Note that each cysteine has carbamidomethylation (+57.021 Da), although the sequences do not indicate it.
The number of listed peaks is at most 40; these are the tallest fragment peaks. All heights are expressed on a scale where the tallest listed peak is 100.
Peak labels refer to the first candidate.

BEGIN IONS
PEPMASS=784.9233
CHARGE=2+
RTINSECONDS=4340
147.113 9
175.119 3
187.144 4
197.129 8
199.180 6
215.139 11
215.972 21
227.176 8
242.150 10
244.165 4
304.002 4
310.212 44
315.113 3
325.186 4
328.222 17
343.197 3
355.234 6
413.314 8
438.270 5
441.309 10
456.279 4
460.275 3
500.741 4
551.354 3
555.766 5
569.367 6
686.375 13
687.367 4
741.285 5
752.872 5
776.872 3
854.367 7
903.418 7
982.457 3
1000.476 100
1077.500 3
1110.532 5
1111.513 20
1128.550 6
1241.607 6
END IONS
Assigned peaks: 147.113 y1, 187.144 a2, 197.129 b2-H2O, 199.180 LL-CO internal, 215.139 b2, 227.176 LL internal, 242.150 LQ internal, 310.212 b3-H2O, 315.113 PGC internal, 328.222 b3, 355.234 LLQ internal, 413.314 a4, 441.309 b4, 456.279 TLLQ internal, 460.275 y4, 500.741 y9 2+, 551.354 b5-H2O, 555.766 y10-H2O 2+, 569.367 b5, 686.375 y6, 903.418 y8, 982.457 y9-H2O, 1000.476 y9, 1110.532 y10-H2O, 1111.513 y10-NH3, 1128.550 y10, 1241.607 y11
First choice: LTLLQPGCPEAEIK 99%
Modifications: only the fixed ones | Calculated monoisotopic mass: 1567.8280 Da | Bond coverage: 8 of 13 | Protein: Cap binding complex dependent translation initiation factor (CTIF, E1BGJ9) | Observed mass: 1567.832 Da

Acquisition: The sample was prepared from Bos taurus. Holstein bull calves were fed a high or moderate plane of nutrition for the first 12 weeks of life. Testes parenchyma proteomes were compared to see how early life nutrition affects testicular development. The sample: material: testes parenchyma. The protease here was trypsin. Instrument: Q Exactive, HCD.